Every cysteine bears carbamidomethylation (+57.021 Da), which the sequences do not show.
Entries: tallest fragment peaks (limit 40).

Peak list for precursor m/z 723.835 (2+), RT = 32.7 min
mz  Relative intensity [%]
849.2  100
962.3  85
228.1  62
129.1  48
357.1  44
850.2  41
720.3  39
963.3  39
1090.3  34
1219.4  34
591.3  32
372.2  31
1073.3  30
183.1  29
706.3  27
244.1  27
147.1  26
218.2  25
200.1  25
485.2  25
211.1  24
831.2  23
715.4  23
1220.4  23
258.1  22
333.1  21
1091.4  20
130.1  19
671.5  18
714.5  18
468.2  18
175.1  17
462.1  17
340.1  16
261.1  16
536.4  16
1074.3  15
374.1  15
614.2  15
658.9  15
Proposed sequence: LNEQIEEEEDAK
Assignment confidence: almost certain, 99%
PTMs: none
Elemental formula: C59H95N15O27
Theoretical neutral mass: 1445.6522 Da
Share of listed intensity explained: 74%
Backbone bonds with an ion: 10 of 11
What each peak is: 147.1 = y1; 218.2 = y2; 333.1 = y3; 462.1 = y4; 591.3 = y5; 720.3 = y6; 849.2 = y7; 962.3 = y8; 1090.3 = y9; 1219.4 = y10; 228.1 = b2; 357.1 = b3; 485.2 = b4; 129.1 = y1-H2O; 831.2 = y7-H2O; 1073.3 = y9-NH3; 211.1 = b2-NH3; 340.1 = b3-NH3; 468.2 = b4-NH3; 200.1 = a2 or y2-H2O; 850.2 = y7+i; 963.3 = y8+i; 1074.3 = y9-NH3+i; 1091.4 = y9+i; 1220.4 = y10+i

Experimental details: In terms of species, the sample is from Exaiptasia diaphana. Digestion enzyme: trypsin. Instrument and fragmentation method: Orbitrap Fusion Lumos, HCD. Fragment masses are of low resolution, good to about 0.5 m/z.